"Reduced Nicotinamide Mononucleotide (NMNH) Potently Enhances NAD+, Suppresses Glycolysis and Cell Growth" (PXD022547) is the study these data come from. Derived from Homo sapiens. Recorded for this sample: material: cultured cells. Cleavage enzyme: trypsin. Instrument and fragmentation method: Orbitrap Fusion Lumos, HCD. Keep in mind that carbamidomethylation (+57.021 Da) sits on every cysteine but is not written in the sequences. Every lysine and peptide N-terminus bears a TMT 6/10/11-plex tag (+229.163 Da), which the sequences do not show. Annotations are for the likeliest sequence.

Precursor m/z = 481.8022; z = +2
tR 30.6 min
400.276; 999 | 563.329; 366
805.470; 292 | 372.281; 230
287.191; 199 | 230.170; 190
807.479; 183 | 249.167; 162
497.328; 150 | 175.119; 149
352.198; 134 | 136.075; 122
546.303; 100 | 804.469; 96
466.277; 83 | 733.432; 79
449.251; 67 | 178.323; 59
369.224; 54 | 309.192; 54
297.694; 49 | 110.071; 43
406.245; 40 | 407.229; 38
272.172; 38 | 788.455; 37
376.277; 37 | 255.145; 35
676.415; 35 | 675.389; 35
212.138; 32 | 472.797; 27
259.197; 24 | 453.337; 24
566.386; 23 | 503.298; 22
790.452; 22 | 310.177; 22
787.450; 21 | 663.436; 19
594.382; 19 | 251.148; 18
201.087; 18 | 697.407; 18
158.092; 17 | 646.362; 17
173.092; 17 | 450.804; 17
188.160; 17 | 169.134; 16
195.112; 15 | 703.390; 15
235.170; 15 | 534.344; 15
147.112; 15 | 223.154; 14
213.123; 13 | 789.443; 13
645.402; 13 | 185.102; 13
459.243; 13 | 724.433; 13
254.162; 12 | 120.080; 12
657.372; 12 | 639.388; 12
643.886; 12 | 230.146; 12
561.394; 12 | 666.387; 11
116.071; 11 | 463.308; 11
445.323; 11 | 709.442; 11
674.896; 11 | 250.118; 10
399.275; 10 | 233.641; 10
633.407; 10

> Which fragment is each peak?
175.119 (y1 +R); 272.172 (y2 +P); 369.224 (y3 +P); 466.277 (y4 +P); 233.641 (y4 2+); 563.329 (y5 +P); 676.415 (y6 +L); 287.191 (b1 +G); 400.276 (b2 +L); 497.328 (b3 +P); 594.382 (b4 +P); 158.092 (y1-NH3); 254.162 (y2-H2O); 255.145 (y2-NH3); 352.198 (y3-NH3); 449.251 (y4-NH3); 546.303 (y5-NH3); 259.197 (a1); 372.281 (a2); 566.386 (a4); 472.797 (parent-H2O 2+); 195.112 (int(PP)); 230.170 (tag ion)

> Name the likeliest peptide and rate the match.
GLPPPPR
Posterior probability: 0.99

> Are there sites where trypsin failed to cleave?
The peptide contains none.

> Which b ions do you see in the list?
b1, b2, b3 and b4.

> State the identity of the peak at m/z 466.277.
Peak at m/z 466.277, assigned y4: the last 4 residues (PPPR), charge 1+.